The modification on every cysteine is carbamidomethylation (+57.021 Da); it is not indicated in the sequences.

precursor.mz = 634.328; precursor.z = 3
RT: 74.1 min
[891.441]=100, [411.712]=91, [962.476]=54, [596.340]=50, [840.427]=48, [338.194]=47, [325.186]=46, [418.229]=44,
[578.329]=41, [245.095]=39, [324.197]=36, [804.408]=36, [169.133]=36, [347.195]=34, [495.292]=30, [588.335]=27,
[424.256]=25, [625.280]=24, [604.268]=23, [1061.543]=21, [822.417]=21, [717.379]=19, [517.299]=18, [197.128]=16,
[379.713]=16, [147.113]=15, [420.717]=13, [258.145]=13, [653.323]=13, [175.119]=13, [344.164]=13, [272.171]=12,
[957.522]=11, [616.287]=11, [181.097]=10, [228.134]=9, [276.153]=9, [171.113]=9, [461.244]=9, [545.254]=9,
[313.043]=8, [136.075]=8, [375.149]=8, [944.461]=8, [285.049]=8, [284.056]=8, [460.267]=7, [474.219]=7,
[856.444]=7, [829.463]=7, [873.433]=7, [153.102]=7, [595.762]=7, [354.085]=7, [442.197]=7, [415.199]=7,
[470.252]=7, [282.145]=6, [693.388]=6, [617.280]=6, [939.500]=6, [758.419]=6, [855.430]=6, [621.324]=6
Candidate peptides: {"PVQVATPM[Oxidation]VASSEAVAAEK": "very likely"}
Modified residues: oxidation on M8
Calculated monoisotopic mass: 1899.9612 Da
Matched intensity: 65%
Backbone bonds with an ion: 17 of 18
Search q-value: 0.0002
Neutral mass: 1899.962 Da
Explained peaks:
- y1, 147.11
- y2, 276.15
- y3, 347.20
- y4, 418.23
- y5, 517.30
- y6, 588.34
- y7, 717.38
- y8, 804.41
- y9, 891.44
- y10, 962.48
- y11, 1061.54
- y13++, 653.32
- b2, 197.13
- b3, 325.19
- b4, 424.26
- b5, 495.29
- b6, 596.34
- b7, 693.39
- b8, 840.43
- b9, 939.50
- y2-H2O, 258.15
- y9-H2O, 873.43
- y10-H2O, 944.46
- y13-CH4SO++, 621.32
- b6-H2O, 578.33
- b8-H2O, 822.42
- a2, 169.13
- int(VA), 171.11
- int(VQ), 228.13
- int(PM[Oxidation]), 245.10
- int(PM[Oxidation]V), 344.16
- int(ASSE), 375.15
- int(PM[Oxidation]VA), 415.20

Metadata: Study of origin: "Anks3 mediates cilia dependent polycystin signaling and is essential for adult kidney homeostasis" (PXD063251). Sample from Mus musculus. Conditions of this sample: strain: Pkd1 flox/flox; Pax8rtTA; TetOCre; material: primary kidney cell culture; extract: anti-Anks3 immunoprecipitate, 75 kDa gel band. Peptides were produced with trypsin as the protease. Spectra from Q Exactive Plus.